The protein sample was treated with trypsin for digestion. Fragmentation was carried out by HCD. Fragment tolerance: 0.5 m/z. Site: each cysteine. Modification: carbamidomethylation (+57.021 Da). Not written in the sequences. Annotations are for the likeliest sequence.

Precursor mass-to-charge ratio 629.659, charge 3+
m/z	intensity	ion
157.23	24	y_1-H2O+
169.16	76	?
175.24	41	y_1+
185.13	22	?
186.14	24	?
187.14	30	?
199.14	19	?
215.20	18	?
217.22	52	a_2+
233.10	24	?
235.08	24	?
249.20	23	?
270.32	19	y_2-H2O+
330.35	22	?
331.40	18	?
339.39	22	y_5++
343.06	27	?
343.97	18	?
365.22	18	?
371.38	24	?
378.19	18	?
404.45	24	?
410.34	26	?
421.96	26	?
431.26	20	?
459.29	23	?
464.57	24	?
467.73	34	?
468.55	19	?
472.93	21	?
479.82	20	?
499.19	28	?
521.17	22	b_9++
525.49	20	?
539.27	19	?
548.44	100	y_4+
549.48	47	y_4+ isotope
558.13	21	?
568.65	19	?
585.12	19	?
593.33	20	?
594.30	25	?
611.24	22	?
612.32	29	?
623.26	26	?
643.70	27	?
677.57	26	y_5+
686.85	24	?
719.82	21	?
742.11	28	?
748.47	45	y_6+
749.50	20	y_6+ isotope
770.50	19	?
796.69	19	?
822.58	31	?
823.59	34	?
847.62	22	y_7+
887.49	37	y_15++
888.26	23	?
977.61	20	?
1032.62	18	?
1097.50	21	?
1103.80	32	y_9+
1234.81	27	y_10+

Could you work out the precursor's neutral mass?
Multiplying (m/z − 1.00728) by 3 gives a neutral mass of 1885.955 Da.

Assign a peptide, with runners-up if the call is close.
IMSAIHMQQVAEPYIR
Reliability: secure

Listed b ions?
b9.

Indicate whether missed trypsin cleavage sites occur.
None were missed.

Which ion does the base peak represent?
The peak at m/z 548.44 is assigned to y_4+, which represents the last 4 residues (PYIR), charge 1+.